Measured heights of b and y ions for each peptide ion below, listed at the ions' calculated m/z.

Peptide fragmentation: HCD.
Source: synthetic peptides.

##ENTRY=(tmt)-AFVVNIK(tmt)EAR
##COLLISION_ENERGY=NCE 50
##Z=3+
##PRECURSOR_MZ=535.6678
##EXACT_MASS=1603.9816
#mz	rel. int.	Annotation
175.1190	0.610	y1
246.1561	0.580	y2
301.2073	0.780	b1
375.1987	0.060	y3
448.2757	1.000	b2
529.8296	0.010	y7++
547.3442	0.640	b3
615.9023	0.010	b7++
646.4125	0.240	b4
732.4565	0.080	y4
760.4555	0.210	b5
845.5406	0.030	y5
873.5396	0.030	b6
959.5836	0.040	y6
1058.6520	0.050	y7
1157.7203	0.020	y8
END

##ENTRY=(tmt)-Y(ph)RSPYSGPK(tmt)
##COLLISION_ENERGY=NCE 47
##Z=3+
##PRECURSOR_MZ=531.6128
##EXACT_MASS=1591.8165
#mz	rel. int.	Annotation
237.1679	0.340	y2++
265.6786	0.030	y3++
315.1541	0.670	b2++
358.6701	0.100	b3++
376.2757	1.000	y1
407.1965	0.030	b4++
473.1999	0.280	b1
473.3285	0.840	y2
488.7282	0.080	b5++
530.3500	0.680	y3
560.7549	0.090	b7++
617.3820	0.840	y4
629.3010	0.080	b2
780.4453	0.130	y5
877.4981	0.150	y6
964.5301	0.050	y7
976.4491	0.050	b5
END

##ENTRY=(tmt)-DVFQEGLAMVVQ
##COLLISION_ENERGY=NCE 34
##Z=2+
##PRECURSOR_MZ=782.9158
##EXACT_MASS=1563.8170
#mz	rel. int.	Annotation
147.0764	0.540	y1
246.1448	0.450	y2
345.1971	0.060	b1
444.2656	0.060	b2
476.2537	0.020	y4
591.3340	0.130	b3
719.3926	0.190	b4
848.4351	0.170	b5
905.4566	1.000	b6
1018.5406	0.290	b7
1089.5778	0.640	b8
1220.6183	0.330	b9
1319.6866	0.100	b10
1418.7551	0.010	b11
END